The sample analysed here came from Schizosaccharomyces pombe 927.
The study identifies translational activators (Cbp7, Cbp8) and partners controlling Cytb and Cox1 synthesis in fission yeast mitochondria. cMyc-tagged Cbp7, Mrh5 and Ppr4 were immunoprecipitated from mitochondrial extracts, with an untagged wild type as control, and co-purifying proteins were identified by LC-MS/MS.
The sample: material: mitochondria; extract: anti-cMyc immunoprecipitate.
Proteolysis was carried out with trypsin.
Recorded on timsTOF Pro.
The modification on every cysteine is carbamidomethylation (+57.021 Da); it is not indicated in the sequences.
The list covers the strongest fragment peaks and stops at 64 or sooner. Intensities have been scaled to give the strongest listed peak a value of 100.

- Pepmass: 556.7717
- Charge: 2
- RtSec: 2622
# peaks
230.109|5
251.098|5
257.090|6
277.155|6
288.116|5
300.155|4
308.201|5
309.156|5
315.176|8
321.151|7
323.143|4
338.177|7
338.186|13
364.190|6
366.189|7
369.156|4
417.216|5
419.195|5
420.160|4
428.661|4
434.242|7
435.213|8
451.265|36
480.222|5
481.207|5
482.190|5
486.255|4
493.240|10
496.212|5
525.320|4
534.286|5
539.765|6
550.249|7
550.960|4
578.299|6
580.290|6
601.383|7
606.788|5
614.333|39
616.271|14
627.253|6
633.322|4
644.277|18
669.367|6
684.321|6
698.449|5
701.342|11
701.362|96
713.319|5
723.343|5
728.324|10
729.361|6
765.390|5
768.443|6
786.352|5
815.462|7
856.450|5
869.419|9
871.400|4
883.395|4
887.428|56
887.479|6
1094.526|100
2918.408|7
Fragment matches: {"y2": 338.186, "y3": 451.265, "y4": 614.333, "y5": 701.362, "y7": 887.428, "y2-NH3": 321.151, "y3-NH3": 434.242, "y7-H2O": 869.419, "y7-H2O++": 435.213, "b5-H2O": 481.207, "b5-NH3": 482.190, "b6-H2O": 644.277, "YI internal": 277.155, "SYI internal": 364.190}
Putative IDs: {"QPGESYIYR": 0.99}
PTMs: none; Theoretical neutral mass: 1111.5298 Da; Precursor error: -0.9 ppm; Matched intensity: 45%; Backbone bonds with an ion: 5 of 8; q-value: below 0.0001; Residues whose order the peaks leave open: Q1-P2, G3-E4, Y8-R9